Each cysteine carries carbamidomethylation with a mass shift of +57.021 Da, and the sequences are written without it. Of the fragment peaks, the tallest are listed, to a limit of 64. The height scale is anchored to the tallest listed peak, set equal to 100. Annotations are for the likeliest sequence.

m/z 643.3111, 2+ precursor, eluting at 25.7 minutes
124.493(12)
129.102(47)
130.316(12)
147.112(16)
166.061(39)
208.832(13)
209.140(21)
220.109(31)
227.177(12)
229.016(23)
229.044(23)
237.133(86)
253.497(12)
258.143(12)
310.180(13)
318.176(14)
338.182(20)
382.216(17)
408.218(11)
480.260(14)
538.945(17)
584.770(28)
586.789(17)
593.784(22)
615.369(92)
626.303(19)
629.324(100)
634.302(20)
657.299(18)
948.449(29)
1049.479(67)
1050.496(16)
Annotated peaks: y1-18 (129.102), y1 (147.112), a2 (209.140), b2 (237.133), y2-17 (258.143), b3 (338.182), y10-18^2+ (584.770), y10^2+ (593.784), y5 (629.324), precursor-18^2+ (634.302), b6 (657.299), y8 (948.449), y9 (1049.479)
Proposed peptide: VHTGFDPQEQK
Confidence in the match: almost certain
Chemical formula: C56H84N16O19 | Theoretical neutral mass: 1284.6099 Da | Error: -1.7 ppm | Bonds covered: 5 of 10 | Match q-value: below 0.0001 | Organism: Homo sapiens | Order not fixed by the main ion series: G4-D6, P7-Q10

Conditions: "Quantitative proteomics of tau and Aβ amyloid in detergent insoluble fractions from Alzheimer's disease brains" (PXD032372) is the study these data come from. The sample was obtained from Homo sapiens. The sample: material: frontal cortex; clinical group: Alzheimer's disease. Protease used: trypsin. How were the spectra acquired? On Orbitrap Eclipse, using HCD.